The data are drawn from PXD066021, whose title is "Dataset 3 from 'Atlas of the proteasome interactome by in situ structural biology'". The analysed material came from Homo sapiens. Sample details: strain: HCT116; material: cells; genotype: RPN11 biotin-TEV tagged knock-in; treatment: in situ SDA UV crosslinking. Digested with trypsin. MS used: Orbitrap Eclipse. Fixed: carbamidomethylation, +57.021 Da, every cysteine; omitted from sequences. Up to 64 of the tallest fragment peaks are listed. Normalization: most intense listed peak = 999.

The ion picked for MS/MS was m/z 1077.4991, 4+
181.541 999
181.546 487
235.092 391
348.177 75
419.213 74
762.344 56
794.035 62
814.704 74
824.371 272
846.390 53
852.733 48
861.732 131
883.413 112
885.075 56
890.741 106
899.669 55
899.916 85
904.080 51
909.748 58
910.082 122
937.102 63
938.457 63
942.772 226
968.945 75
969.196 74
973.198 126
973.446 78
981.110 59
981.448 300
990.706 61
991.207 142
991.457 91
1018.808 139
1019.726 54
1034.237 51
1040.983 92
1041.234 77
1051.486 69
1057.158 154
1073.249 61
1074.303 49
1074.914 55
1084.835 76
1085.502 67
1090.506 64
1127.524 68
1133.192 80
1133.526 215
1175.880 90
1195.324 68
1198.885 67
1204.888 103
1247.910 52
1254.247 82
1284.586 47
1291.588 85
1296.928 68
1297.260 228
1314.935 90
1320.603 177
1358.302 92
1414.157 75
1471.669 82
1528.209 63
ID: QTGRPEMVVGWYHSHPGFGCWLSGVDINTQQSFEALSE - highly likely
Mods: only the fixed ones | Molecular formula: C191H276N52O59S2 | Precursor mass error: +0.8 ppm | Protein match: 26S proteasome non-ATPase regulatory subunit 14 (PSMD14, O00487) | Protein positions: 101-138 | Precursor neutral mass: 4305.967 Da | Cleavage: one end was not made by the enzyme | Residues the ladder does not order: Q1-H15, P16-L22, N28-T29, F33-E34, S37-E38
Ions assigned: y2 = 235.09; y3 = 348.18; y4 = 419.21; b15^2 = 883.41; b22^3 = 861.73; b23^3 = 890.74; b24^3 = 909.75; b25^3 = 942.77; b26^3 = 981.11; b27^3 = 1018.81; b29^3 = 1090.51; b30^3 = 1133.19; b31^3 = 1175.88; b32^3 = 1204.89; b34^3 = 1296.93; b35^3 = 1320.60; b36^3 = 1358.30; precursor-NH3^4 = 1073.25; b24^3 13C = 910.08; b30^3 13C = 1133.53; b34^3 13C = 1297.26